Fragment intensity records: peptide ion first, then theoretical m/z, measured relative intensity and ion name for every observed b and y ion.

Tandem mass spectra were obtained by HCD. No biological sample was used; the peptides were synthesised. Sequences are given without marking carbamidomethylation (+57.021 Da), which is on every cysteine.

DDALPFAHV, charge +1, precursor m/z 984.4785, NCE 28
231.0612 3 b2
255.1452 45 y2
302.0983 19 b3
326.1823 20 y3
415.1823 9 b4
473.2507 3 y4
512.2351 4 b5
570.3035 100 y5
659.3035 3 b6
683.3875 5 y6
730.3406 10 b7
754.4246 12 y7
867.3995 21 b8
869.4516 4 y8

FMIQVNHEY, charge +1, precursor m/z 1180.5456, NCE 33
279.1162 88 b2
311.1237 4 y2
392.2002 34 b3
448.1827 100 y3
520.2588 45 b4
562.2256 75 y4
619.3272 26 b5
661.2940 33 y5
733.3702 15 b6
789.3526 16 y6
870.4291 46 b7
902.4366 17 y7
999.4717 47 b8
1033.4772 5 y8

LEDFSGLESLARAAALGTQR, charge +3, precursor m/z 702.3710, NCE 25
175.1190 2 y1
243.1339 32 b2
358.1609 18 b3
461.2467 5 y4
472.2752 2 y9++
505.2293 3 b4
507.7938 3 y10++
592.2613 2 b5
607.8518 8 y12++
645.3679 6 y6
672.3731 14 y13++
728.9152 7 y14++
730.8726 3 b14++
757.4259 43 y15++
762.3668 3 b7
766.3912 3 b15++
800.9419 50 y16++
874.4761 23 y17++
931.9896 100 y18++
996.5109 21 y19++

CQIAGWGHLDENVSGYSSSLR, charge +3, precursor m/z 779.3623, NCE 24
175.1190 12 y1
289.0965 81 b2
402.1806 33 b3
462.2671 5 y4
473.2177 7 b4
549.2991 17 y5
569.7585 5 b10++
634.2798 12 b11++
691.3013 41 b12++
712.3624 13 y6
740.8355 27 b13++
769.3839 41 y7
782.3735 5 y14++
784.3516 15 b14++
810.8843 19 y15++
856.4159 100 y8
903.9239 16 y16++
932.4346 43 y17++
955.4843 9 y9
967.9532 88 y18++
1024.4952 71 y19++
1069.5272 5 y10
1313.5968 7 y12
1381.5953 4 b12

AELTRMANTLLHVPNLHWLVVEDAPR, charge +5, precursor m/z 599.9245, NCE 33
175.1190 37 y1
201.0870 67 b2
272.1717 44 y2
343.2088 100 y3
458.2358 56 y4
571.3198 30 b5
587.2784 75 y5
594.6530 11 y15+++
611.3224 14 y10++
638.0123 40 b17+++
676.3612 37 b12++
686.3468 74 y6
700.0387 22 b18+++
702.3604 7 b6
725.8954 20 b13++
737.7333 19 b19+++
765.4183 9 y20+++
770.7562 17 b20+++
773.3975 63 b7
773.4122 63 y13++
774.4218 20 b14++
785.4152 84 y7
822.9465 15 y14++
831.4432 9 b15++
887.9853 27 b16++
891.4759 13 y15++
898.4993 64 y8
948.0179 8 y16++
956.5147 24 b17++
1084.5786 37 y9
1101.5721 10 b10
1214.6561 14 b11
1221.6375 7 y10